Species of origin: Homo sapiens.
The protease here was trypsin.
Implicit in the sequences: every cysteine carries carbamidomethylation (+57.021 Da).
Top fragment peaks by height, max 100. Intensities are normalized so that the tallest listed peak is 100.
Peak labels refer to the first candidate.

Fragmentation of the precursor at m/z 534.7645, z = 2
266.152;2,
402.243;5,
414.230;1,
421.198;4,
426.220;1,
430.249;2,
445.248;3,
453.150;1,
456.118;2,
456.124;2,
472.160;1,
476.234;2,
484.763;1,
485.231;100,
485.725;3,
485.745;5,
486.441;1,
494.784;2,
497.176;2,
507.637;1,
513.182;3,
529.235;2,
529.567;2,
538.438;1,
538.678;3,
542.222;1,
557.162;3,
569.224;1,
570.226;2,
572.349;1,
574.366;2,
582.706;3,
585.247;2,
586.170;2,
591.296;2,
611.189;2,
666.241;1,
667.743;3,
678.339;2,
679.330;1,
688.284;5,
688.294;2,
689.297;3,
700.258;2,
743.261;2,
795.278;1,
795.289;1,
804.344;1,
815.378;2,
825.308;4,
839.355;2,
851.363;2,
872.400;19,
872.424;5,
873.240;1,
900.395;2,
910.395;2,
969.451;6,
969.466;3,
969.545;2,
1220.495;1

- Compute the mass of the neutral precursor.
  With 1.00728 as the proton mass, (m/z − 1.00728) × 2 = 1067.514 Da.

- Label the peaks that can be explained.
  402.243 y3 +QVR, 572.349 y5 +GL, 815.378 y6 +Y(ph), 872.400 y7 +G, 969.451 y8 +P, 485.231 y8 2+, 497.176 b4

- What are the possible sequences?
  VPGY(ph)GLQVR
Confidence: 99%

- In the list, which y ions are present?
  y3, y5, y6, y7 and y8.

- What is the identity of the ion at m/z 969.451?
  Identity of m/z 969.451: y8 - the last 8 residues (PGYGLQVR), charge 1+.

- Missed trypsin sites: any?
  No missed cleavages.